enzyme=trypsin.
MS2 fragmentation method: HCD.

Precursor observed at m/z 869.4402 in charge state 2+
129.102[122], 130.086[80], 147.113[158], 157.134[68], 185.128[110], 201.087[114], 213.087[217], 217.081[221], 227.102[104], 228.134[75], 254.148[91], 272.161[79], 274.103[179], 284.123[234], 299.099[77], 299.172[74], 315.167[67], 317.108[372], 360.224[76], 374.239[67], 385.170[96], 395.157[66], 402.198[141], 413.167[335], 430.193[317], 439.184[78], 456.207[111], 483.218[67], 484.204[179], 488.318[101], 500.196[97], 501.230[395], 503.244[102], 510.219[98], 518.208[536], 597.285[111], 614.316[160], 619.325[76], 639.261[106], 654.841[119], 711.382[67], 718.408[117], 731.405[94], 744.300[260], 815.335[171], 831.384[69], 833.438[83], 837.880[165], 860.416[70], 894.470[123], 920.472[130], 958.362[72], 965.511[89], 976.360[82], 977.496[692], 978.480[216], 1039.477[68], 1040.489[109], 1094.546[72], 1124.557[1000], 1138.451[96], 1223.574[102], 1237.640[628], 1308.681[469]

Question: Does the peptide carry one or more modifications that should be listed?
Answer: None to report.

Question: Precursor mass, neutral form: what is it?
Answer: First m/z − 1.00728, then × 2: 1736.866 Da.

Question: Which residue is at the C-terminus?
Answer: K, lysine.

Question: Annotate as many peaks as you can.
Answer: [(147.113, "y1 +K"), (360.224, "y3 +NV"), (488.318, "y4 +K"), (718.408, "y6 +TE"), (833.438, "y7 +D"), (920.472, "y8 +S"), (977.496, "y9 +G"), (1124.557, "y10 +F"), (1237.640, "y11 +L"), (619.325, "y11²⁺"), (1308.681, "y12 +A"), (654.841, "y12²⁺"), (711.382, "y13²⁺ +L"), (317.108, "b3 +DSN"), (430.193, "b4 +L"), (501.230, "b5 +A"), (614.316, "b6 +L"), (129.102, "y1-H2O"), (130.086, "y1-NH3"), (299.099, "b3-H2O"), (413.167, "b4-NH3"), (483.218, "b5-H2O"), (484.204, "b5-NH3"), (597.285, "b6-NH3"), (402.198, "a4"), (157.134, "int LA-CO"), (185.128, "int LA"), (217.081, "int DT"), (228.134, "int NL"), (299.172, "int NLA"), (315.167, "int SNL")]

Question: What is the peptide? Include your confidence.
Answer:
#1 DSNLALFGSDTEKNVK (prob. 0.99)

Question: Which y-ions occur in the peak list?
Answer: y1, y3, y4, y6, y7, y8, y9, y10, y11, y12 and y13.

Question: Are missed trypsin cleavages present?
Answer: The sequence shows 1: after K13.

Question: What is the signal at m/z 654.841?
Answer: The peak at m/z 654.841 belongs to y12²⁺, i.e. the last 12 residues (ALFGSDTEKNVK), charge 2+.

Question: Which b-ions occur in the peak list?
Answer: b3, b4, b5 and b6.